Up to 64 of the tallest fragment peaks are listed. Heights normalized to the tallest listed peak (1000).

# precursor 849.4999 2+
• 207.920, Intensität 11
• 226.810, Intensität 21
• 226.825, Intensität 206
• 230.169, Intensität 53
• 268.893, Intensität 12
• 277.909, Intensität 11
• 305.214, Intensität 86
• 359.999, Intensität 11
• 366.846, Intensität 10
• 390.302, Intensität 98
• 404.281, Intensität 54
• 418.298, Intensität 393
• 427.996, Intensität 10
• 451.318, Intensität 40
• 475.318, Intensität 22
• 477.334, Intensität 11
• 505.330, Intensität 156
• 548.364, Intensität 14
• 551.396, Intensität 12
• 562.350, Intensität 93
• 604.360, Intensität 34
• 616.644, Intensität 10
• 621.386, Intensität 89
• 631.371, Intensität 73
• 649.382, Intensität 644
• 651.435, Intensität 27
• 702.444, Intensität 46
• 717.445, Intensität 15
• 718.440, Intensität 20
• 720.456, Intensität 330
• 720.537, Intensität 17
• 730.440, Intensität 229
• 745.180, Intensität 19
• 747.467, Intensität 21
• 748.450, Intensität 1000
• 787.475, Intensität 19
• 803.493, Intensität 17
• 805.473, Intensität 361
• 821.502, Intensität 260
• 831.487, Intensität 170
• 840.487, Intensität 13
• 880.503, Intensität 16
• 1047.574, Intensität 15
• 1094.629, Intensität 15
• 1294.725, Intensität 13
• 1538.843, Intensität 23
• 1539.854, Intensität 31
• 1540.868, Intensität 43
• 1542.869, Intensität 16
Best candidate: [+304.2071]-VAELTGGDSLK[+304.2071]
How sure: 0.99
Modifications: a TMTpro tag on the N-terminus and a TMTpro tag on K11 | Monoisotopic mass: 1696.9856 Da | Error: -0.2 ppm | Backbone bonds with an ion: 7 of 10 | Neutral mass: 1696.985 Da | Order not shown by the fragments: G6-D8, S9-L10
Fragment ions: 451.318 y1 +K[+304.2071], 651.435 y3 +SL, 880.503 y6 +GGD, 1094.629 y8 +LT, 404.281 b1 +[+304.2071]-V, 475.318 b2 +A, 604.360 b3 +E, 717.445 b4 +L, 748.450 y4-H2O, 805.473 y5-H2O, 840.487 parent-H2O++, 305.214 cleaved tag

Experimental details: The protease here was trypsin. Run on Orbitrap Fusion Lumos.